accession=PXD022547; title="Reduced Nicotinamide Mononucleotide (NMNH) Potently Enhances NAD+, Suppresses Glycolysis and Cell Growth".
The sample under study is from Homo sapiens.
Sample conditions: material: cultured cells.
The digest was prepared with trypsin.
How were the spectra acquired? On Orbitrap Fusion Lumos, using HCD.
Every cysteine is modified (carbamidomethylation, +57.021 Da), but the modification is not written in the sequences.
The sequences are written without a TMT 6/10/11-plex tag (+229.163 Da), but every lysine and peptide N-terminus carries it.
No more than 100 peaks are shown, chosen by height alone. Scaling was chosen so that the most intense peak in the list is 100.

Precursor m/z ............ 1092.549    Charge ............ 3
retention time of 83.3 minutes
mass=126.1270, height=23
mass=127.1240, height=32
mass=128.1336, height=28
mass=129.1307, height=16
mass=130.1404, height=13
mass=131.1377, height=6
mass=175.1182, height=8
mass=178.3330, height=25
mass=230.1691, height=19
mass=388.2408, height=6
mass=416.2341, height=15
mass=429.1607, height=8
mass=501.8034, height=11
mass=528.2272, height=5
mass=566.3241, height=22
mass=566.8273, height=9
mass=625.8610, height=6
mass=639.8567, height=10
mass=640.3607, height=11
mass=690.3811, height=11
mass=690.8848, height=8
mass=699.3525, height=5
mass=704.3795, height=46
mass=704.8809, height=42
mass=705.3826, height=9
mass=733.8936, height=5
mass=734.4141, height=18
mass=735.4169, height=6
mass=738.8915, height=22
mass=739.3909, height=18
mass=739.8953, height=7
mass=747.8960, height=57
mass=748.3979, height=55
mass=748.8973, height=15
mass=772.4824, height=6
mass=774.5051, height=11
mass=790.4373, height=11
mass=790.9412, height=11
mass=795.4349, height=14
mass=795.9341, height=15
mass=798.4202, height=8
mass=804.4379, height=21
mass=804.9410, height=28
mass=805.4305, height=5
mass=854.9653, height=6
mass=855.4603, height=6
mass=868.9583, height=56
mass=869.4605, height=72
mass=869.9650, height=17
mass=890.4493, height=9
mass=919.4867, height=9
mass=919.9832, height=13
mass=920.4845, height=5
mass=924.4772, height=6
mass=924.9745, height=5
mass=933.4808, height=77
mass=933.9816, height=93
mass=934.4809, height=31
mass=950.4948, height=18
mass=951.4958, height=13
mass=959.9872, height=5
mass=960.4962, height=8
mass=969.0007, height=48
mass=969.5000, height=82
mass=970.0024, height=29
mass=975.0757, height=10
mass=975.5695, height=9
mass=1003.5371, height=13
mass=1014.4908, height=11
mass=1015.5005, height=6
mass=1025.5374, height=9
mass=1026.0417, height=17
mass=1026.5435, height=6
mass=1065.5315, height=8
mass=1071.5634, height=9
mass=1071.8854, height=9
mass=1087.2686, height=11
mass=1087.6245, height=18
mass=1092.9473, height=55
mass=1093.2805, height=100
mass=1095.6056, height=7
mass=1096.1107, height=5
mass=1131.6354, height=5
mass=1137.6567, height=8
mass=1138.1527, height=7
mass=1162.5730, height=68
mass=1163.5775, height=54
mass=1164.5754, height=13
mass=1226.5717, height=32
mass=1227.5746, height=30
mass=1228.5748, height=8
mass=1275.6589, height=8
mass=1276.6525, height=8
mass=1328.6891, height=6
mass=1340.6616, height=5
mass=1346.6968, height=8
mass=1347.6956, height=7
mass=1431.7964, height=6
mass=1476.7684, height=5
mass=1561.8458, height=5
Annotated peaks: 175.12 y1 +R, 699.35 y5, 798.42 y6 +V, 1014.49 y8 +TD, 1226.57 y10 +PD, 388.24 b2 +GT, 501.80 b5++ +KQE, 1131.64 b6 +E, 566.32 b6++, 639.86 b7++ +F, 704.38 b8++ +E, 747.90 b9++ +S, 804.44 b10++ +I, 868.96 b11++ +E, 933.48 b12++ +E, 969.00 b13++ +A, 1025.54 b14++ +L, 734.41 y6-CH4SO, 950.49 y8-CH4SO, 1162.57 y10-CH4SO, 1275.66 y11-CH4SO, 1346.70 y12-CH4SO, 1476.77 b9-H2O, 738.89 b9-H2O++, 795.43 b10-H2O++, 924.48 b12-H2O++, 959.99 b13-H2O++, 960.50 b13-NH3++, 429.16 int. PDTD, 528.23 int. PDTDV, 230.17 cleaved tag, 126.13 reporter, 127.12 reporter, 128.13 reporter, 129.13 reporter, 130.14 reporter, 131.14 reporter, 566.83 b6++ 13C, 640.36 b7++ 13C, 704.88 b8++ 13C, 705.38 b8++ 13C2, 735.42 y6-CH4SO 13C, 739.39 b9-H2O++ 13C, 739.90 b9-H2O++ 13C2, 748.40 b9++ 13C, 748.90 b9++ 13C2, 795.93 b10-H2O++ 13C, 804.94 b10++ 13C, 869.46 b11++ 13C, 869.97 b11++ 13C2, 924.97 b12-H2O++ 13C, 933.98 b12++ 13C, 934.48 b12++ 13C2, 951.50 y8-CH4SO 13C, 969.50 b13++ 13C, 970.00 b13++ 13C2, 1015.50 y8 13C, 1026.04 b14++ 13C, 1026.54 b14++ 13C2, 1163.58 y10-CH4SO 13C, 1164.58 y10-CH4SO 13C2, 1227.57 y10 13C, 1228.57 y10 13C2, 1276.65 y11-CH4SO 13C, 1347.70 y12-CH4SO 13C
ID: GTKQEEFESIEEALPDTDVLYM[Oxidation]TR, 0.99
Molecular formula: C137[13C]8H229N31[15N]2O50S
Theoretical neutral mass: 3274.6321 Da
Share of listed intensity explained: 76%
Bond coverage: 15 of 23
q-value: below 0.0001
Species: Homo sapiens
Measured neutral mass: 3274.625 Da
Residues the ladder does not order: G1-T2, K3-E5, P15-D16, T17-D18, L20-T23